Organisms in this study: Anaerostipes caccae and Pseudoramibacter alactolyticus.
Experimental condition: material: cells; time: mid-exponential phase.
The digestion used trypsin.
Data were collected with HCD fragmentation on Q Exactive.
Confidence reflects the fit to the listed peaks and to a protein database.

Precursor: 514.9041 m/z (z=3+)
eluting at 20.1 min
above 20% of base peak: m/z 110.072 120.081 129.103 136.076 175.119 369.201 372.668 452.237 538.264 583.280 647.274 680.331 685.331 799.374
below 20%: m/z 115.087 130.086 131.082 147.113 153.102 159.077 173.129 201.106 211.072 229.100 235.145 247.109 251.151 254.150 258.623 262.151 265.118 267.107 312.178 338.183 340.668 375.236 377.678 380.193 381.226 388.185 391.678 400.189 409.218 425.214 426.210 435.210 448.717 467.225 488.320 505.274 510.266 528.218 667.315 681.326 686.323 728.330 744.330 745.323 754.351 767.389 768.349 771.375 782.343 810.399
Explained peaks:
175.12 y1 +R
312.18 y2 +H
369.20 y3 +G
258.62 y4^2 +M[+15.9949]
647.27 y5 +M
744.33 y6 +P
372.67 y6^2
159.08 b2 +AS
409.22 b4 +LH
538.26 b5 +E
685.33 b6 +F
799.37 b7 +N
400.19 b7^2
448.72 b8^2 +P
452.24 y4-64
583.28 y5-64
680.33 y6-64
340.67 y6-64^2
254.15 b3-18
667.32 b6-18
782.34 b7-17
391.68 b7-17^2
131.08 a2
381.23 a4
510.27 a5
771.38 a7
201.11 internal PM-28
229.10 internal PM
251.15 internal LH
267.11 internal HE
338.18 internal SLH
380.19 internal LHE
467.23 internal SLHE
528.22 internal HEFN
110.07 imm. H
120.08 imm. F
Candidate peptides: {"ASLHEFNPMM[+15.9949]GHR": "70%", "ASLHEFNPM[+15.9949]MGHR": "30%"}
The doubt is over which residue is modified.
Observed mass: 1541.690 Da